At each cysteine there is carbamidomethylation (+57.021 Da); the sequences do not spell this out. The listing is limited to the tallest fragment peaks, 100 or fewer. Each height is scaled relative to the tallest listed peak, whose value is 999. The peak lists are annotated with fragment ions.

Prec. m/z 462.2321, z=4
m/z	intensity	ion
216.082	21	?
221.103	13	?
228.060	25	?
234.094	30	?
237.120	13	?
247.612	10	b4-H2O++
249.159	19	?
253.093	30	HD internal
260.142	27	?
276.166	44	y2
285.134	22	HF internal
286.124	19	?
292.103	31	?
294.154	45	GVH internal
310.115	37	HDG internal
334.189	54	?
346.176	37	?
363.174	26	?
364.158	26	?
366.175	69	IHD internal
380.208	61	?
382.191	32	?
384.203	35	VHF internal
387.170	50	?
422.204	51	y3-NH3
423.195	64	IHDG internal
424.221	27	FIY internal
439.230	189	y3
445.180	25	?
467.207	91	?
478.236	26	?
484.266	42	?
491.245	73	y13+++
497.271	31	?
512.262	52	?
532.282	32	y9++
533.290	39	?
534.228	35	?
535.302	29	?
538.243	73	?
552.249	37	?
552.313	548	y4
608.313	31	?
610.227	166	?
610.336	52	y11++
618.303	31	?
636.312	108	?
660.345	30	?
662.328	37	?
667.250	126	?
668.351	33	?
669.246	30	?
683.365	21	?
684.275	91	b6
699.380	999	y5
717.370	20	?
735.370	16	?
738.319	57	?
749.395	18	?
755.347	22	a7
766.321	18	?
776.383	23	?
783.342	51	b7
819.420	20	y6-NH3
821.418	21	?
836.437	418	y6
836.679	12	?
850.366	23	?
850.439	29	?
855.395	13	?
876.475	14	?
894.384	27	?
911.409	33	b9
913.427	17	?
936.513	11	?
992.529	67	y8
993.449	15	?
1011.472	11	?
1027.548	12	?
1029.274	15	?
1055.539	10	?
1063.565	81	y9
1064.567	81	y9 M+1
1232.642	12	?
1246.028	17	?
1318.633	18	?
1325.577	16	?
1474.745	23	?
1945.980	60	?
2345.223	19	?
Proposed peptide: CTIHDGVAGVHFIYTR, firm
Species: Mus musculus
Observed mass: 1844.899 Da
Cleavage: one end was not made by the enzyme

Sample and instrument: The sample under study is from Mus musculus. The study examines the role of Lima1 in mouse embryos and pluripotent stem cells, including its control by the naive pluripotency circuit and its function in membrane blebbing and mitochondrial energetics. This proteomics dataset identifies potential Lima1 interactors by proximity-dependent biotinylation followed by enrichment of biotinylated peptides. Experimental condition: treatment: proximity-dependent biotinylation of Lima1 interactors; extract: anti-biotin antibody enrichment of biotinylated peptides. The peptides come from proteins digested with trypsin. The instrument was timsTOF Pro. Fragment m/z values are singly charged equivalents where a charge could be assigned, and as recorded otherwise.